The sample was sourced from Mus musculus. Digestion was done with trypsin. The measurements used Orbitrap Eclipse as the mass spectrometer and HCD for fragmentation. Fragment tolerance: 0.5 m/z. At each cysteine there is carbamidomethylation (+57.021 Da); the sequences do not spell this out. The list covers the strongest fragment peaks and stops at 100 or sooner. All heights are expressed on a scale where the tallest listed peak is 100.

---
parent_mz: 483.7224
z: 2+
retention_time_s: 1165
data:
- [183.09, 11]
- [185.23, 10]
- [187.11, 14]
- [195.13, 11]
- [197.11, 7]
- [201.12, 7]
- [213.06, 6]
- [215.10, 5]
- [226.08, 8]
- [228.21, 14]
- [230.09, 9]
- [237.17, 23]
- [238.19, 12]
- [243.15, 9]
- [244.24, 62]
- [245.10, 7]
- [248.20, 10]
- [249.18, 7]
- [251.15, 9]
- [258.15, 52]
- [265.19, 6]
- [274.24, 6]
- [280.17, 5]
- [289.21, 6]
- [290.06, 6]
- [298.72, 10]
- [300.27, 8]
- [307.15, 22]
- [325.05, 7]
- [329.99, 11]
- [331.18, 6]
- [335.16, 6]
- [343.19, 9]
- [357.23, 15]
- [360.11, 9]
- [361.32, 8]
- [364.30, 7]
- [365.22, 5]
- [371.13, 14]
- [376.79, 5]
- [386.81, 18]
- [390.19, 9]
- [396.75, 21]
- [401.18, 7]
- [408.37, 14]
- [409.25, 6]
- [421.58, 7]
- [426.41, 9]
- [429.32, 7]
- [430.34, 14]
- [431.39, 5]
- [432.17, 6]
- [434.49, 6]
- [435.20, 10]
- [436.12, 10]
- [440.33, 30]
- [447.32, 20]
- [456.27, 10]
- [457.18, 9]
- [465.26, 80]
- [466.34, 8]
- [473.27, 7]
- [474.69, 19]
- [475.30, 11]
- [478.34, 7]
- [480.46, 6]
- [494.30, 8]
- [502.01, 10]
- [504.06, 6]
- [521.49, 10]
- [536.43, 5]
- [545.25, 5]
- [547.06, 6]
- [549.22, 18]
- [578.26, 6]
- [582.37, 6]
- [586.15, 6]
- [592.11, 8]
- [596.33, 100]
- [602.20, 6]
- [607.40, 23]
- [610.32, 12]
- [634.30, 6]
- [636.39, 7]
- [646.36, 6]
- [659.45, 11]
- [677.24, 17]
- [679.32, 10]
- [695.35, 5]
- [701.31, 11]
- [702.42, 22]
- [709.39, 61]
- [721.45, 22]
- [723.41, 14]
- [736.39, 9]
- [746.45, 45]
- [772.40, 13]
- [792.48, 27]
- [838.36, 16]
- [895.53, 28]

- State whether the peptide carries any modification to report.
  No, there is none to report.

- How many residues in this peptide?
  Peptide length = 9 residues.

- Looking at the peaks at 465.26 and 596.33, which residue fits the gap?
  With a residue mass of 131.04, methionine (M) matches the gap of 131.07.

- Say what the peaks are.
  307.15: y(2), 408.37: y(3), 465.26: y(4), 596.33: y(5), 298.72: y(5)++, 709.39: y(6), 838.36: y(7), 895.53: y(8), 258.15: b(3), 289.21: y(2)-H2O, 390.19: y(3)-H2O, 578.26: y(5)-H2O, 230.09: a(3), 474.69: precursor-H2O++, 466.34: y(4) 13C

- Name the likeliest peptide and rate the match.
  1. AGELMGTCK (confidence 99%)

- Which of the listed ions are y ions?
  y2, y3, y4, y5, y6, y7 and y8.

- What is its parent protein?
  Denticleless protein homolog (Dtl, Q3TLR7), residues 129 to 137.

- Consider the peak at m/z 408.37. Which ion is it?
  That's y(3) at m/z 408.37, in other words the last 3 residues (TCK), charge 1+.